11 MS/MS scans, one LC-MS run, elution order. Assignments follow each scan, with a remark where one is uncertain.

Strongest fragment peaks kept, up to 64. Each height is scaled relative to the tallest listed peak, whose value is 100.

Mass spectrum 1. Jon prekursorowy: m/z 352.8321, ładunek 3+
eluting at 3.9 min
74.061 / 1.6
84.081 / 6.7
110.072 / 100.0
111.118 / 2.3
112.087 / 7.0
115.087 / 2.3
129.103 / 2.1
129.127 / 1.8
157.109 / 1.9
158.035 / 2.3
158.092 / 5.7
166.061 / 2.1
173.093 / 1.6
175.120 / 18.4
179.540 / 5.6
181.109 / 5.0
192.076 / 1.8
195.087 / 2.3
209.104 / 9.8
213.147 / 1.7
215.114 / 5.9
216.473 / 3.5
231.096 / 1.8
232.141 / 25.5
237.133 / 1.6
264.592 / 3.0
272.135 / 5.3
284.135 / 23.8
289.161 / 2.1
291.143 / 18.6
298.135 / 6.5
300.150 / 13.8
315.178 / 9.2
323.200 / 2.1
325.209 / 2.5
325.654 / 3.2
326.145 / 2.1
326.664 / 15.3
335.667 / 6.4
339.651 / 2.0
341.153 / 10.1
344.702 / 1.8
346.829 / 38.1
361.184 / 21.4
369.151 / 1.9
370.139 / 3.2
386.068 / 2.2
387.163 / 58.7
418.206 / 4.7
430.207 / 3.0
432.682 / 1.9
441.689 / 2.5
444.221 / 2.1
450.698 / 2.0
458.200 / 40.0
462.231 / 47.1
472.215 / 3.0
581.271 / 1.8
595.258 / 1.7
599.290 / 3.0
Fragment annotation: y1 +R 175.120, y2 +G 232.141, y3 +E 361.184, y4 +T 462.231, y5 +H 599.290, y5^2 300.150, y6^2 +A 335.667, y8^2 +DD 450.698, b2 +RD 272.135, b3 +D 387.163, b4 +A 458.200, b5 +H 595.258, b5^2 298.135, b8^2 +TEG 441.689, y1-18 157.109, y1-17 158.092, y2-17 215.114, y4-18 444.221, y5-18^2 291.143, y6-18^2 326.664, b3-18 369.151, b3-17 370.139, b6-18^2 339.651, b8-18^2 432.682, a4 430.207, p-18^3 346.829, internal-AH-28 181.109, internal-AH 209.104, internal-TE 231.096, imm(T) 74.061, imm(H) 110.072, imm(R-17) 112.087
Peptide: RDDAHTEGR
How sure: 99%
Modified residues: none
Share of listed intensity explained: 81%
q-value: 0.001
Protein: ATP synthase subunit b (atpF, Q0RDB0)
Organism: Frankia alni
Peptide ends: one end was not made by the enzyme

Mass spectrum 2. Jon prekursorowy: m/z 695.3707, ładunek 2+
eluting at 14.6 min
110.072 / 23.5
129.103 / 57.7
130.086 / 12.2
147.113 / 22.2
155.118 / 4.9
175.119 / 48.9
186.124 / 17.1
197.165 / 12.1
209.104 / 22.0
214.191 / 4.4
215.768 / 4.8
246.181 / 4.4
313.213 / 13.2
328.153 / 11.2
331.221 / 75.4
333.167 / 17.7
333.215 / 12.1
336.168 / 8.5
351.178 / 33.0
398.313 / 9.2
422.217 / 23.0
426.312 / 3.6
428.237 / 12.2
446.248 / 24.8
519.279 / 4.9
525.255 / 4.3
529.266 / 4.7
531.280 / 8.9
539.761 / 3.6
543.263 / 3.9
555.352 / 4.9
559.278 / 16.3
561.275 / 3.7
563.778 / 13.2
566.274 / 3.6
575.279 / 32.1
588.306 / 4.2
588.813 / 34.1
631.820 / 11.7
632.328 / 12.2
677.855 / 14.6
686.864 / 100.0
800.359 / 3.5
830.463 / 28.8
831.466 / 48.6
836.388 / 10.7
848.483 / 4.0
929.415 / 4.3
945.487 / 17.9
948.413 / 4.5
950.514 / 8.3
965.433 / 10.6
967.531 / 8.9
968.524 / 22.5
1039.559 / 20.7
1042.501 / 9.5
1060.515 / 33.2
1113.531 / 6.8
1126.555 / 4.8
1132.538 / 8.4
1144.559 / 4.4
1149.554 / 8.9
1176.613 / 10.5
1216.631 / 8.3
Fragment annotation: y1 +K 147.113, y2 +V 246.181, y3 +S 333.215, y5 +GE 519.279, y8 +PTL 830.463, y9 +H 967.531, y11^2 +HA 588.306, b3 +NVH 351.178, b4 +A 422.217, b5 +H 559.278, y1-18 129.103, y1-17 130.086, b3-18 333.167, b11-17^2 563.778, a2 186.124, a5 531.280, internal-HPT 336.168, imm(H) 110.072, y11^2 iso1 588.813, y8 iso1 831.466
Peptide: NVHAHPTLGESVK via the M+1 peak
How sure: 99%
Modified residues: none
Share of listed intensity explained: 38%
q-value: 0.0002
Protein: Dihydrolipoyl dehydrogenase (lpd, Q0RJR2)
Organism: Frankia alni

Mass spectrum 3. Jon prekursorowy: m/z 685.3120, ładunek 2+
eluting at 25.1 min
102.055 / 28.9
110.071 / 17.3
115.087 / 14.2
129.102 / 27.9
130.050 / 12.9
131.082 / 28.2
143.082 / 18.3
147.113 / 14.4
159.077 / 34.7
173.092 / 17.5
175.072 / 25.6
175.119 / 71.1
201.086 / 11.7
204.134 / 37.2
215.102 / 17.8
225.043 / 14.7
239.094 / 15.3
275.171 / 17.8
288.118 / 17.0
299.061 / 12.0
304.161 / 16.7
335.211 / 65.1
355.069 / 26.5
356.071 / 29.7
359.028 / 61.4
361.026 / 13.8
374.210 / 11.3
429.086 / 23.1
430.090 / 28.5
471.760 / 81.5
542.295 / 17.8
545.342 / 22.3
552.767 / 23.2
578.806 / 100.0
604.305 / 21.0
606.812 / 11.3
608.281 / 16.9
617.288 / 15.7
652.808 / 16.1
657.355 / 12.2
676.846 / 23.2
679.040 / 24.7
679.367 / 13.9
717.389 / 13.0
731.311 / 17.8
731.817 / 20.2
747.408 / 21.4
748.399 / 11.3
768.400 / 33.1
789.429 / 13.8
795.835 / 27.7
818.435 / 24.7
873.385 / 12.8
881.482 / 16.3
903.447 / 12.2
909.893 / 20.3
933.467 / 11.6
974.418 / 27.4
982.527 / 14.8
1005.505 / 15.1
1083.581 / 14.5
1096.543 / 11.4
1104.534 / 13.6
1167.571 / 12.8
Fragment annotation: y1 +R 175.119, y3 +AQ 374.210, y5 +TE 604.305, y6 +L 717.389, y8 +DA 903.447, imm(E) 102.055
Peptide: TDM(+15.99)TDALTEAQR via the M+2 peak
How sure: 75%

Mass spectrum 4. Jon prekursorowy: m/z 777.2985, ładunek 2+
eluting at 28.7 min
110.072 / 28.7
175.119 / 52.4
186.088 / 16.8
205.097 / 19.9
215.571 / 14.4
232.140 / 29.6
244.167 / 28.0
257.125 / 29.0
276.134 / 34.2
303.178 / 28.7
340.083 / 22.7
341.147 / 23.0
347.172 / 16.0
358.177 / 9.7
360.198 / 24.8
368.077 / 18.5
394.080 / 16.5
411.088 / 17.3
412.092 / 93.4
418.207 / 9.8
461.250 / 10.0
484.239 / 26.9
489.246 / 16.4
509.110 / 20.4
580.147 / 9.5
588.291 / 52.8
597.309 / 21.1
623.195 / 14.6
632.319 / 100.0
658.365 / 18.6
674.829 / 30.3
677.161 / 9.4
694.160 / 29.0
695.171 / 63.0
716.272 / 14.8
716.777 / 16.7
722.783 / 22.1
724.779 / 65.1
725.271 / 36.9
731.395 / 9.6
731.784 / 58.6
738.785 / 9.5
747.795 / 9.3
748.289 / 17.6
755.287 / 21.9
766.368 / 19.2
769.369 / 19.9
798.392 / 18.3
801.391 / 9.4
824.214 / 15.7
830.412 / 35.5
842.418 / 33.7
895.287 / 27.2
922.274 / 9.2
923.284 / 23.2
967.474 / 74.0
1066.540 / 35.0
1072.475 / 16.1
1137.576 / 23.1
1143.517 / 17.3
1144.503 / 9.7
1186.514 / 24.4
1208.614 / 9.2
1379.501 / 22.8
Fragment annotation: y1 +R 175.119, y2 +G 232.140, y3 +A 303.178, y6 +PMT 632.319, y7 +V 731.395, b4 341.147, b7 +NAD(+52.91) 694.160, b9 +EV 922.274, b14 1379.501, y8-18 842.418
Peptide: GPGENADEVPMTAGR with an iron(III) ion in place of three protons (+52.911 Da) (unlocalised)
How sure: 90%
Protein: Acetate--CoA ligase (acs, Q0RDF8)
Organism: Frankia alni

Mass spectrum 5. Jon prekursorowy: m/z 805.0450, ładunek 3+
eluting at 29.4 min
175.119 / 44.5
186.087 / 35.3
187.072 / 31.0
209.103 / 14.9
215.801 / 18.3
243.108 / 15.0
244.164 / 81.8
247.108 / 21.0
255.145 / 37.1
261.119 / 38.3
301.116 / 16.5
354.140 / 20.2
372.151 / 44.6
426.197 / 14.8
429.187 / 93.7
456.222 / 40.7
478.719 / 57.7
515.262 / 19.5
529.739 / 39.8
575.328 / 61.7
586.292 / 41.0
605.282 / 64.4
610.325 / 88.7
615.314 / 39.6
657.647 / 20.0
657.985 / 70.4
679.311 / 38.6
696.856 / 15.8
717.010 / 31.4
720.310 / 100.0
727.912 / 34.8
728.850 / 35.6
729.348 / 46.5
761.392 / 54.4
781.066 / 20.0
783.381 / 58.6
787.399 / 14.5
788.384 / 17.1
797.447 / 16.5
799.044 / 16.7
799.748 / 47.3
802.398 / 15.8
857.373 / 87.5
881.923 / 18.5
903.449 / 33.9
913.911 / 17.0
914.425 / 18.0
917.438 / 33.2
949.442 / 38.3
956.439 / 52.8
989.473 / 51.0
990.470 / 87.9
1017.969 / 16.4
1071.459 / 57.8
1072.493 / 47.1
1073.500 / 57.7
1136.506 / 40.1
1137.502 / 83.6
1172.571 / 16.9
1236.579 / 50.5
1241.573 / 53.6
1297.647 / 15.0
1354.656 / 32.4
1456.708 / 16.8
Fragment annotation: y1 +R 175.119, y5 605.282, y6 +D 720.310, y7 +H 857.373, y7^2 429.187, y8 +V 956.439, y8^2 478.719, y9 +D 1071.459, y11 +GL 1241.573, y12 +L 1354.656, y16^2 913.911, y17^2 +A 949.442, y18^2 +H 1017.969, b4 515.262, b5 +A 586.292, b8^2 +TSH 456.222, b9^2 +M(+15.99) 529.739, b13 1456.708, b13^2 728.850, y16-64^2 881.923, y17-64^2 917.438, b2-18 247.108, p-64^3 783.381, p-17^3 799.044, b13^2 iso1 729.348
Peptide: YTLHATSHM(+15.99)LGLDVHDC(+57.02)AQAR via the M+1 peak
How sure: 99%
Modified residues: oxidation on M9 and carbamidomethylation on C17
Share of listed intensity explained: 43%
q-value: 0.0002
Protein: Xaa-Pro aminopeptidase (pepP, Q0RDZ5)
Organism: Frankia alni

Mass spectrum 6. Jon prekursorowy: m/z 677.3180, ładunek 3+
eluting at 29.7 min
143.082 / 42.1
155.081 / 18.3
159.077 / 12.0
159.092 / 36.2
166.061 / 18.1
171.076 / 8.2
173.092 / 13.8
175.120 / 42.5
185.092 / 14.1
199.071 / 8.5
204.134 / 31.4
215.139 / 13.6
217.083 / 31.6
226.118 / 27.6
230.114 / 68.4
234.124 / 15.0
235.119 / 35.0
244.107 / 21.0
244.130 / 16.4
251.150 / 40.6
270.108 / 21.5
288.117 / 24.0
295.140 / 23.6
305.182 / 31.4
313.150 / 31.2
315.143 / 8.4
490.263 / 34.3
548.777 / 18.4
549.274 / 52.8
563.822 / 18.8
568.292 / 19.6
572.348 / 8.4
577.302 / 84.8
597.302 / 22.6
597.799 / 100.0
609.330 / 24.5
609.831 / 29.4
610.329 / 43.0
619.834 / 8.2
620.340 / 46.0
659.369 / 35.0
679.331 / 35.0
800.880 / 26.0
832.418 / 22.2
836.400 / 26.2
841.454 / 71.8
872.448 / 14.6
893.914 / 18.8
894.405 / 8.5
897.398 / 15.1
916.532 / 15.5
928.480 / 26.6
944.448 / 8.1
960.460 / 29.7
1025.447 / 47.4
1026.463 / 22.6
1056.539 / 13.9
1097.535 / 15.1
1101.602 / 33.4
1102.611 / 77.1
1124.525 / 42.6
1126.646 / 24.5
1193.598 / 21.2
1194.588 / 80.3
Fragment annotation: y2 +GK 204.134, y3 +T 305.182, y5 +GQ 490.263, y8 +N(+0.98)QV 832.418, y10 +HQ 1097.535, y10^2 549.274, y11 +P 1194.588, y11^2 597.799, y12^2 +Y 679.331, y14^2 +GW 800.880, y15^2 +A 836.400, y16^2 +D 893.914, b2 +AA 143.082, b3 +T 244.130, b3-18 226.118, internal-ATD-18 270.108, internal-ATD 288.117, imm(W) 159.092
Peptide: AATDAGWYPHQN(+0.98)QVGQTGK
How sure: 85%
Alternatives: AATDAGWYPHQNQ(+0.98)VGQTGK (confidence 10%)
Modified residues: deamidation on N12
Share of listed intensity explained: 34%
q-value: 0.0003
Protein: Electron transfer flavoprotein alpha-subunit (Alpha-ETF) (Electron transfer flavoprotein large subunit) (ETFLS) (FRAAL5877, Q0RDG7)
Organism: Frankia alni

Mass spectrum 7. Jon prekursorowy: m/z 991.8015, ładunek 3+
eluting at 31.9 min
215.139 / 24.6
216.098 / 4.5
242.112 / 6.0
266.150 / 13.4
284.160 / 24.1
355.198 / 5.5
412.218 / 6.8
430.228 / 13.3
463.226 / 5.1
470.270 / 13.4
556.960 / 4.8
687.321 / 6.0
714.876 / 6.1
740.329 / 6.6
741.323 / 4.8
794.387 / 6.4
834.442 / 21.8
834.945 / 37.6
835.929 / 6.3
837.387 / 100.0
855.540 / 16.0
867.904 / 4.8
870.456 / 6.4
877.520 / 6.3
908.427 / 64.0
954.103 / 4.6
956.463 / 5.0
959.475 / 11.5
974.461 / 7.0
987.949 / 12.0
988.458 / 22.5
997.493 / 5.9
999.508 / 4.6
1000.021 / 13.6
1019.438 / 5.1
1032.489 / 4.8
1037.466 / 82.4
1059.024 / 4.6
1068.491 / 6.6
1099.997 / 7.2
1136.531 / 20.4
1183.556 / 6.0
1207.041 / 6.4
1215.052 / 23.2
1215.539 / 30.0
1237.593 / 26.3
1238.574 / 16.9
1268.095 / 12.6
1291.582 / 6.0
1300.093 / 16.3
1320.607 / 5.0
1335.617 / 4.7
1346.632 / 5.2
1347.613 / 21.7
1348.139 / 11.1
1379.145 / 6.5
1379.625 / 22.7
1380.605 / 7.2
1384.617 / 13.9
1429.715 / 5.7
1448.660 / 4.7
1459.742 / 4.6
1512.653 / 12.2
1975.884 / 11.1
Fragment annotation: y4 463.226, y6 +NY 740.329, y7 +P 837.387, y8 +A 908.427, y9 +E 1037.466, y10 +V 1136.531, y11 +T 1237.593, y12 +M(+15.99) 1384.617, y13 +Q 1512.653, y17^2 987.949, y19^2 +SH 1099.997, y21^2 +TE 1215.052, y23^2 +GL 1300.093, y24^2 +A 1335.617, y25^2 +S 1379.145, b2 +IT 215.139, b5 +SAG 430.228, b10 997.493, b13 +PHD 1346.632, b15^2 +IQ 794.387, b16^2 +M(+15.99) 867.904, b19^2 +TVE 1032.489, y23-64^2 1268.095, y23-17^2 1291.582, b3-18 284.160, b4-18 355.198, b5-18 412.218, internal-SAG 216.098, y17^2 iso1 988.458
Peptide: ITSAGLTESHPHDIQM(+15.99)TVEAPNYNSSR via the M+2 peak
How sure: 99%
Modified residues: oxidation on M16
Share of listed intensity explained: 60%
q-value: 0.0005
Protein: Inosine-5'-monophosphate dehydrogenase (guaB, Q0RRL5)
Organism: Frankia alni

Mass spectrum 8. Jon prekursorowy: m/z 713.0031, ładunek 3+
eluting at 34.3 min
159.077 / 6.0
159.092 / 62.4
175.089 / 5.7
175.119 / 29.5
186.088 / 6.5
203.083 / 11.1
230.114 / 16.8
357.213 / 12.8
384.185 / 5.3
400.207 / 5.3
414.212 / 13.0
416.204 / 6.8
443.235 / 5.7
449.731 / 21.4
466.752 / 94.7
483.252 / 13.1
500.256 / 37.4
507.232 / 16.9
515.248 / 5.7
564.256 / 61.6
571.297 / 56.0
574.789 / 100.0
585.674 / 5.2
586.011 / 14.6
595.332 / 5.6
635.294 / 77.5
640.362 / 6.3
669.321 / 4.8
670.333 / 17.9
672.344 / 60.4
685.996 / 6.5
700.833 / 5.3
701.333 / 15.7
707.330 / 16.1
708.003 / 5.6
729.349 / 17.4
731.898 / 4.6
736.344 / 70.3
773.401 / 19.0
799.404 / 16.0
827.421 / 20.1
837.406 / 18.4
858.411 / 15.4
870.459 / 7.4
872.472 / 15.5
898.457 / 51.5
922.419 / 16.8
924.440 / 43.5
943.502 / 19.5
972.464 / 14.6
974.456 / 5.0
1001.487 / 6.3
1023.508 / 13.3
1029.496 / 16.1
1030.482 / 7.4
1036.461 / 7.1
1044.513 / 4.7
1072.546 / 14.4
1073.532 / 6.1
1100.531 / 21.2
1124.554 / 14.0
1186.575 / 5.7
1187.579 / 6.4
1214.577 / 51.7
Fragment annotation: y1 +R 175.119, y5 507.232, y6 +G 564.256, y7 +A 635.294, y8 +T 736.344, y9 +W 922.419, y10 +N 1036.461, b3 +VC(+57.02)R 416.204, b8 827.421, b8^2 414.212, b9 +A 898.457, b9^2 449.731, b10 +M 1029.496, b10^2 515.248, b11 +A 1100.531, b12 +N 1214.577, b13^2 +W 700.833, y5-64 443.235, y6-64 500.256, y7-64 571.297, y8-64 672.344, y10-64 972.464, a9 870.459, a12 1186.575, internal-GT 159.077, internal-AM-28 175.089, internal-AN 186.088, internal-AM 203.083, internal-TAG 230.114, internal-PGGTVA 483.252, imm(W) 159.092, b13^2 iso1 701.333, a12 iso1 1187.579
Peptide: VC(+57.02)RPGGTVAMANWTAGGAM(+15.99)GR via the M+1 peak
How sure: 99%
Modified residues: carbamidomethylation on C2 and oxidation on M19
Share of listed intensity explained: 60%
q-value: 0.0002
Protein: Methyltransferase type 11 domain-containing protein (FRAAL5546, Q0RED1)
Organism: Frankia alni

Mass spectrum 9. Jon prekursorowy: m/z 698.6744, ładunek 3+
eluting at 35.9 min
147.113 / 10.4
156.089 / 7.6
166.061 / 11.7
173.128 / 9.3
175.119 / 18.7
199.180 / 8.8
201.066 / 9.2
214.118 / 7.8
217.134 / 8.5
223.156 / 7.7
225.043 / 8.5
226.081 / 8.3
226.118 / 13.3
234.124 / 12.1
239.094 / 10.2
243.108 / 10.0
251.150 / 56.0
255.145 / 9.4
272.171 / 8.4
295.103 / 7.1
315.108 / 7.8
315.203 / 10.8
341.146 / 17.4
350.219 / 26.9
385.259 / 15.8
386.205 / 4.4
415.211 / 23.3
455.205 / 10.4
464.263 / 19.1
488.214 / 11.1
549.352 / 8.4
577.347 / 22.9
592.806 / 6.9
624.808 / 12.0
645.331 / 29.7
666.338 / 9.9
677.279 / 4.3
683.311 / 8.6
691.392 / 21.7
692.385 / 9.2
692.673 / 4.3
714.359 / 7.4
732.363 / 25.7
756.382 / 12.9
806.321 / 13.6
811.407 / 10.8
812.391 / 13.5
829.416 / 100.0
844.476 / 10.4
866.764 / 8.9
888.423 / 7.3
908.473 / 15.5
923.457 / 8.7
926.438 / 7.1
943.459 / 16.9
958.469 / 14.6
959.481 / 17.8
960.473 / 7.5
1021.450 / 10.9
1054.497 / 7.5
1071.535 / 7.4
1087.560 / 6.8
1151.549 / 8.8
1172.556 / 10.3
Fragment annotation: y1 +R 175.119, y6 677.279, y7 +E 806.321, y9 +SK 1021.450, b6 756.382, b8 +MA 958.469, b9 +L 1071.535, b9-17 1054.497
Peptide: RLEIEDMALSKENDDASR via the M+2 peak
How sure: 90%
Modified residues: none
Share of listed intensity explained: 10%
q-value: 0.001
Protein: Chaperone protein ClpB (clpB, Q0RBC0)
Organism: Frankia alni

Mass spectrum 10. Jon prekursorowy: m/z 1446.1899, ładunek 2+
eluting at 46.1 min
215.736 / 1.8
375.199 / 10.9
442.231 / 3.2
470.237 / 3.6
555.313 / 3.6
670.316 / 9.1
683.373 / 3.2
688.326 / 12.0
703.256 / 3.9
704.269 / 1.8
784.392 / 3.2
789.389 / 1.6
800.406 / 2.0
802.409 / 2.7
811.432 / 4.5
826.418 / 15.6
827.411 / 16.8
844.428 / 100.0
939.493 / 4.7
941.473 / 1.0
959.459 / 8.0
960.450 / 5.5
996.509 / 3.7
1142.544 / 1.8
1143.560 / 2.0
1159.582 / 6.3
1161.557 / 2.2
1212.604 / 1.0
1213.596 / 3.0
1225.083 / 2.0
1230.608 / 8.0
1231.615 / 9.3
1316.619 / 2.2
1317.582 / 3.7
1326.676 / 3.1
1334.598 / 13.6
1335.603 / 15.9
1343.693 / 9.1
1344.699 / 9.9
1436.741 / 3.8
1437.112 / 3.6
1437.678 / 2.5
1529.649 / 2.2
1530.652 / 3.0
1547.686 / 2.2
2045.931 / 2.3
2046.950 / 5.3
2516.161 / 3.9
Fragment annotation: y3 +AER 375.199, y7 844.428, y8 +D 959.459, y11 +YPD 1334.598, b5 442.231, b6 +L 555.313, b7 +Q 683.373, b8 +Q 811.432, b9 +Q 939.493, b10 +G 996.509, b11 +Y 1159.582, b12 +A 1230.608, b13 +L 1343.693, b19 2045.931, y7-18 826.418, y7-17 827.411, y11-17 1317.582, y13-17 1529.649, b11-17 1142.544, b12-18 1212.604, b12-17 1213.596, b13-17 1326.676, internal-DPRT 470.237, internal-PRTDAE 670.316, internal-PDYPDD 703.256, b12 iso1 1231.615, y11 iso1 1335.603, b13 iso1 1344.699, y13-17 iso1 1530.652, b19 iso1 2046.950
Peptide: AAVAELQQQGYALPDYPDDPRTDAER via the M+2 peak
How sure: 99%
Modified residues: none
Share of listed intensity explained: 84%
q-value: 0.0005
Protein: Isocitrate dehydrogenase [NADP] (icd, Q0RKL6)
Organism: Frankia alni

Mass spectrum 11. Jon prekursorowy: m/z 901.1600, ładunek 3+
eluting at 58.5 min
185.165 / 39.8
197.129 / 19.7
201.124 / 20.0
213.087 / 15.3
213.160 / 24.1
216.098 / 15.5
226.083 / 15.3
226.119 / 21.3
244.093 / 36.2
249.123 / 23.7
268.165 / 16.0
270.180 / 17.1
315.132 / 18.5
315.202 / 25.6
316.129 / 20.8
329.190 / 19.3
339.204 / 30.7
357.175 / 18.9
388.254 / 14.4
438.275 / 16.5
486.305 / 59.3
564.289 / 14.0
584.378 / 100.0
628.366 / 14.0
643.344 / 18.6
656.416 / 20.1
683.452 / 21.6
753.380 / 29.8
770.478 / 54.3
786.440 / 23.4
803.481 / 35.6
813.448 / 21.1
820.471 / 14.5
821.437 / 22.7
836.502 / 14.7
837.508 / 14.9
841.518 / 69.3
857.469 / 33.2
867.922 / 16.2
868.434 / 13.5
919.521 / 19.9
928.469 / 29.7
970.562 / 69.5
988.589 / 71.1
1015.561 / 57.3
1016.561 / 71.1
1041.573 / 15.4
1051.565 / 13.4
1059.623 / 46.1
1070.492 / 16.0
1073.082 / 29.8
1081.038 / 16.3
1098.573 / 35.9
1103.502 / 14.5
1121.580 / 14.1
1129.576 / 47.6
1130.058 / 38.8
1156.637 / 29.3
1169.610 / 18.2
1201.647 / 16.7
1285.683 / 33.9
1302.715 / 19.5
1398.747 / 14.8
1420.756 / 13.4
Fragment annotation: y4 388.254, y6 +PV 584.378, y7 +V 683.452, y8 +S 770.478, y9 +A 841.518, y10 +F 988.589, y11 +A 1059.623, y13 +NE 1302.715, b8 786.440, b9 +A 857.469, b10 +L 970.562, b11 +W 1156.637, b12 +E 1285.683, b12^2 643.344, b13 +I 1398.747, b15^2 +NE 821.437, b21-18^2 1098.573, internal-PVA 268.165, internal-NEA 315.132, internal-PVAA 339.204, internal-EIN 357.175, internal-PVAAV 438.275
Peptide: AGLTTKDVALWEINEAFASVPVAAVK via the M+1 peak
How sure: 99%
Modified residues: none
Share of listed intensity explained: 43%
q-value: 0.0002
Protein: Probable acetyl-CoA acetyltransferase (FRAAL3973, Q0RIQ2)
Organism: Frankia alni

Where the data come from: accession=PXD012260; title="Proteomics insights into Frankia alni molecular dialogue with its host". The sample was taken from Frankia alni ACN14a. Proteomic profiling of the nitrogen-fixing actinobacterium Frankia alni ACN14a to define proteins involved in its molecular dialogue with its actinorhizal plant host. enzyme=trypsin. Note that the instrument was Q Exactive.